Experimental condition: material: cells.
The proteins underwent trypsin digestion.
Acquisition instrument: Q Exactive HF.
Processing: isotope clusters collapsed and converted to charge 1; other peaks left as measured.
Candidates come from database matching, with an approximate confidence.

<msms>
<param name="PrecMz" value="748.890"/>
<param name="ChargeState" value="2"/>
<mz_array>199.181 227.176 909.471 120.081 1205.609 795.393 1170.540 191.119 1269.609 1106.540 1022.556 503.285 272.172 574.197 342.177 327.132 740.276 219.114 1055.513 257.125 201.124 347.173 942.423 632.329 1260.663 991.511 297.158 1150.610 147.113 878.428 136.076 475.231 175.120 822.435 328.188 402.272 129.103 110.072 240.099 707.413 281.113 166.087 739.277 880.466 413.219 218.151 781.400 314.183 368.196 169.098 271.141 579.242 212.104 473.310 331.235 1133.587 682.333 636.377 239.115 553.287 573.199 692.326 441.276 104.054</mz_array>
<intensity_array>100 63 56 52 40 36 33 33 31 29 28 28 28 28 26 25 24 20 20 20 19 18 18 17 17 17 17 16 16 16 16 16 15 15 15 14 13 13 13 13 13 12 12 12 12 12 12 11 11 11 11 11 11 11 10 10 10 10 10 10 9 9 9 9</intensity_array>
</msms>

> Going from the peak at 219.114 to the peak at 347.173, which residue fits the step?
The residue mass of glutamine (Q) is 128.059, which matches the gap of 128.059.

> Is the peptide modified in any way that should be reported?
Negative.

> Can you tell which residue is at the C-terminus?
The residue is lysine (K).

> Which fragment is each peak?
| m/z | ion |
|---|---|
| 147.113 | y(1) +K |
| 218.151 | y(2) +A |
| 331.235 | y(3) +L |
| 402.272 | y(4) +A |
| 473.310 | y(5) +A |
| 636.377 | y(6) +Y |
| 707.413 | y(7) +A |
| 822.435 | y(8) +D |
| 909.471 | y(9) +S |
| 1022.556 | y(10) +I |
| 1150.610 | y(11) +Q |
| 219.114 | b(2) +AF |
| 347.173 | b(3) +Q |
| 475.231 | b(4) +Q |
| 129.103 | y(1)-H2O |
| 201.124 | y(2)-NH3 |
| 1133.587 | y(11)-NH3 |
| 1260.663 | y(12)-H2O |
| 191.119 | a(2) |
| 120.081 | imm. F |
| 136.076 | imm. Y |

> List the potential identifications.
1) AFQQISDAYAALAK, probability 99%

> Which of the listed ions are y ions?
y1, y2, y3, y4, y5, y6, y7, y8, y9, y10 and y11.